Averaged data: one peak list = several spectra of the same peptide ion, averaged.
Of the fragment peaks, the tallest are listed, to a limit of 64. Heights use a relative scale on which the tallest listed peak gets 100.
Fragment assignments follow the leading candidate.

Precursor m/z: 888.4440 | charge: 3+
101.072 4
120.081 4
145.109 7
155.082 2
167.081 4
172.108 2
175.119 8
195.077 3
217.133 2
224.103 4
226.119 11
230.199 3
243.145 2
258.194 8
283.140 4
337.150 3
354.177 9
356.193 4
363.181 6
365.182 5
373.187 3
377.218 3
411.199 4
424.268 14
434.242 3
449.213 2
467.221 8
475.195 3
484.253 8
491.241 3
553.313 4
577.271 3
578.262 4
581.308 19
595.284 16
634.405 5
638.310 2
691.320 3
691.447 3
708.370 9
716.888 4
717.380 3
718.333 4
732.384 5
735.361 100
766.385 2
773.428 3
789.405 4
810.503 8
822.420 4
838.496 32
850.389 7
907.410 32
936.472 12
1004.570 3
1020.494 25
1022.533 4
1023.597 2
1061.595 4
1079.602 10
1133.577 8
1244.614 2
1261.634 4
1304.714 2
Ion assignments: imm(Q) at 101.072 | imm(F) at 120.081 | intact tag at 145.109 | internal-GP at 155.082 | y1 at 175.119 | internal-PQ at 226.119 | a1 at 230.199 | b1 at 258.194 | internal-GPQ at 283.140 | internal-PQQ at 354.177 | y3 at 363.181 | internal-PFQ at 373.187 | internal-GPQQ at 411.199 | b3-H3PO4 at 424.268 | internal-PSGPQ at 467.221 | internal-PS(ph)PI at 475.195 | y4 at 491.241 | internal-PSGPQQ at 595.284 | b5-H3PO4 at 634.405 | y5 at 638.310 | y6-NH3 at 718.333 | b5 at 732.384 | y6 at 735.361 | b6 at 789.405 | b7-H3PO4 at 838.496 | y7 at 850.389 | y8 at 907.410 | b7 at 936.472 | y9 at 1020.494 | b10-H3PO4 at 1079.602 | y10 at 1133.577 | y11-NH3 at 1244.614 | y11 at 1261.634 | b12-H3PO4 at 1304.714
Interpretation: (itraq4)-IPS(ph)PIGFPSGPQQLLGDPFQGMR (99%)
PTMs: an iTRAQ 4-plex tag on the N-terminus and phosphorylation on S3; Molecular formula: C115[13C]3H184N30[15N]O35PS; Monoisotopic mass: 2662.3100 Da; Explained intensity: 75%; Bond coverage: 14 of 22; From protein: Eukaryotic translation initiation factor 4E transporter (Eif4enif1, Q9EST3); Residues: 584-606; Organism: Mus musculus; Residues the ladder does not order: P2-I5, P8-Q12, G21-M22

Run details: Biological source: Mus musculus. Ions fragmented via HCD.